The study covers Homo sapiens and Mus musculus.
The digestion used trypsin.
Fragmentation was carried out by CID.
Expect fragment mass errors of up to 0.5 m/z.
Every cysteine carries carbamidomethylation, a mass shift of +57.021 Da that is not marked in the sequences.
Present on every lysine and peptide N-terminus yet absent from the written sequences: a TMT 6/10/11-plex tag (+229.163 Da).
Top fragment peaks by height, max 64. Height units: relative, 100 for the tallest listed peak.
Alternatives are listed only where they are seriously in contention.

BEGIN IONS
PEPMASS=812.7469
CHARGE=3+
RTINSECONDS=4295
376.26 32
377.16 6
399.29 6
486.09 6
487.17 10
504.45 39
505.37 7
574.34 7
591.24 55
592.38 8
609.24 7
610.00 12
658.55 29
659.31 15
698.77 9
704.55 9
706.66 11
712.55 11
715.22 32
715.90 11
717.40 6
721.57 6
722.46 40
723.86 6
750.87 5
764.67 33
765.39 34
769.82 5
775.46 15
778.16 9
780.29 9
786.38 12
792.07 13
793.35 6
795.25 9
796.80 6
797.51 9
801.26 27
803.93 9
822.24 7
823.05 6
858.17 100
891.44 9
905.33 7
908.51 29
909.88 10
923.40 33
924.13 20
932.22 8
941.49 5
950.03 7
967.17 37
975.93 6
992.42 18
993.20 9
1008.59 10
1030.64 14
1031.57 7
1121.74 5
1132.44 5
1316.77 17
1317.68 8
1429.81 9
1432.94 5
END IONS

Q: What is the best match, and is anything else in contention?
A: EANNCSSPAGVLVDAMSQK
Match probability: 99%

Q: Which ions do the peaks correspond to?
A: 376.26 = y(1); 377.16 = y(1)+i; 504.45 = y(2); 505.37 = y(2)+i; 574.34 = y(3)-NH3; 591.24 = y(3); 592.38 = y(3)+i; 609.24 = b(10)^2; 658.55 = b(4); 704.55 = y(4)-H2O; 706.66 = b(12)-H2O^2; 715.22 = b(12)^2; 722.46 = y(4); 764.67 = b(13)^2; 775.46 = y(5)-H2O; 793.35 = y(5); 801.26 = y(14)-H2O^2 or b(5)-NH3; 858.17 = b(15)^2; 891.44 = y(6)-NH3; 905.33 = b(6); 908.51 = y(6); 923.40 = b(16)^2; 967.17 = b(17)^2; 992.42 = b(7); 1316.77 = b(11); 1317.68 = b(11)+i; 1429.81 = b(12)

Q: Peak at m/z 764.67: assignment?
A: That peak, m/z 764.67, is b(13)^2: the first 13 residues (EANNCSSPAGVLV), charge 2+.